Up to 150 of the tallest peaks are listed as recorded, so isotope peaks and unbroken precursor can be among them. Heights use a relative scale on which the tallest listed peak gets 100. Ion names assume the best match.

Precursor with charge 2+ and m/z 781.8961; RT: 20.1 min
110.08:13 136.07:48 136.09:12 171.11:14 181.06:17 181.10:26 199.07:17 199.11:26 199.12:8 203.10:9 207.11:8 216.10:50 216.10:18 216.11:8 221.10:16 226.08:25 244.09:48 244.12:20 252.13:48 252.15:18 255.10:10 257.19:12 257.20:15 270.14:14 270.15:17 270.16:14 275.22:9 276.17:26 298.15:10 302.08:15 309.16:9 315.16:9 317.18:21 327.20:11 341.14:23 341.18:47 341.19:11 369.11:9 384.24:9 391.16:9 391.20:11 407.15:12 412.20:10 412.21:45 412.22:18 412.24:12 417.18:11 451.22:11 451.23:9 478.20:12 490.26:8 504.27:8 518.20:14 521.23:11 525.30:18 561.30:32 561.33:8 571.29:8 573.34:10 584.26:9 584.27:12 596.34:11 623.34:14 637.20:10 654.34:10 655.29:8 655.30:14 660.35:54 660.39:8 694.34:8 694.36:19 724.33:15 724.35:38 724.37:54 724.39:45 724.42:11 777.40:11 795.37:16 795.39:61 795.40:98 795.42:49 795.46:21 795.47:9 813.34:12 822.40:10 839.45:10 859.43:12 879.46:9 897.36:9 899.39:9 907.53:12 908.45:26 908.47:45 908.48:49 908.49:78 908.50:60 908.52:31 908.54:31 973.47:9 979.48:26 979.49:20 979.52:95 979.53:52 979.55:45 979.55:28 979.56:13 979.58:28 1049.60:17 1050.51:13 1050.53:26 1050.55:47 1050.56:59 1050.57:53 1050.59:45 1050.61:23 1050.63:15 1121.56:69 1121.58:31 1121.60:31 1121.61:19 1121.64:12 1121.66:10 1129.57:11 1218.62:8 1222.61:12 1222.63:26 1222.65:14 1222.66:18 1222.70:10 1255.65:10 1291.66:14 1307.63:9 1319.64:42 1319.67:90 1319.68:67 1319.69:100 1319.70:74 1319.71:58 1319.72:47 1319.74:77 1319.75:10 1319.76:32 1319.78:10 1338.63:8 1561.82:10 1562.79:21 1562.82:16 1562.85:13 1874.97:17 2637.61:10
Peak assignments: imm Y (136.07), a2 (216.10), b2-H2O (226.08), b2 (244.09), int PTA (270.15), y2 (276.17), int AAAI (327.20), b3 (341.14), y3 (391.20), y5 (561.30), b6 (584.27), b7 (655.30), y13²⁺ (660.35), y6 (724.37), y7-H2O (777.40), y7 (795.40), b9-NH3 (822.40), y8 (908.49), y9 (979.52), y10 (1050.56), y11 (1121.60), y12 (1222.65), y13 (1319.69), prec (1562.79)
Matches:
1. NEPTAAAIAYGLDRT: 99%
Modifications: none | Molecular formula: C67H107N19O24 | Calculated mass: 1561.7736 Da | Mass error: +2.6 ppm | Explained intensity: 26% | Cleavages seen: 11 of 14 | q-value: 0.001 | Protein match: Heat shock 70 kDa protein 1A (HSPA1A, P0DMV8) | Neutral mass: 1561.778 Da | Stretches of unproven order: N1-E2, G11-L12, R14-T15

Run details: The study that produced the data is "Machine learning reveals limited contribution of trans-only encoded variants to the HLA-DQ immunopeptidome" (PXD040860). Taxon: Homo sapiens. Conditions of this sample: run type: fraction series; strain: IHW09090; material: HLA-homozygous B lymphoblastoid cells; medium: RPMI with 15% fetal bovine serum and sodium pyruvate; extract: HLA-DQ-bound peptides (SPVL3 antibody affinity eluate); fraction: RP-HPLC fraction 22. No protease was added before measurement. The mass spectrometer was TripleTOF 5600.